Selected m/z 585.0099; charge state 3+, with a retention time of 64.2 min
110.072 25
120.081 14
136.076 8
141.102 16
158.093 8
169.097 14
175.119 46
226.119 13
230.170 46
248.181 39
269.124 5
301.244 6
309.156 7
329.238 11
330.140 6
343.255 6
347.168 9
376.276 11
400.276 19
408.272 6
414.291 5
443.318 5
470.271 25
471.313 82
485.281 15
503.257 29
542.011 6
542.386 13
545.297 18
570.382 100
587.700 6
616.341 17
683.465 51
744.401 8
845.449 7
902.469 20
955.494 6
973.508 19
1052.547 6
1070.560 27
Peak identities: 175.119 (y_1) | 347.168 (y_3) | 503.257 (y_5) | 616.341 (y_6) | 744.401 (y_7) | 845.449 (y_8) | 902.469 (y_9) | 973.508 (y_10) | 1070.560 (y_11) | 329.238 (b_1) | 400.276 (b_2) | 471.313 (b_3) | 570.382 (b_4) | 683.465 (b_5) | 158.093 (y_1-NH3) | 330.140 (y_3-NH3) | 955.494 (y_10-H2O) | 1052.547 (y_11-H2O) | 301.244 (a_1) | 443.318 (a_3) | 542.386 (a_4) | 141.102 (int PA-CO) | 169.097 (int PA) | 226.119 (int PAG) | 230.170 (intact tag)
Candidate: [TMT6plex]-VAAVLPAGTQLGVGDR (99%)
Calculated monoisotopic mass: 1752.0097 Da | Error: -1.0 ppm | Matched intensity: 75% | Bonds covered: 13 of 15 | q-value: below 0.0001 | Protein's organism: Synechococcus elongatus | Measured neutral mass: 1752.008 Da

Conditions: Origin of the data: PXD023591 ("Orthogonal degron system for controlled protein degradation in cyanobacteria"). The sample material stems from Synechococcus elongatus PCC 7942 = FACHB-805. Acetone precipitation, TFE-assisted reduction/alkylation, trypsin/LysC digestion, C18 StageTip cleanup, TMT labelling and pooling; nanoLC C18 125-min gradient on Q Exactive HF-X, top-15 HCD DDA. Sample conditions: strain: PCC 7942; method: TMT labelling, nanoLC-MS/MS Q Exactive HF-X, HCD DDA; mixed conditions: uninduced, 2 h induced, 4 h induced degron system (3 replicates each). Protease: trypsin.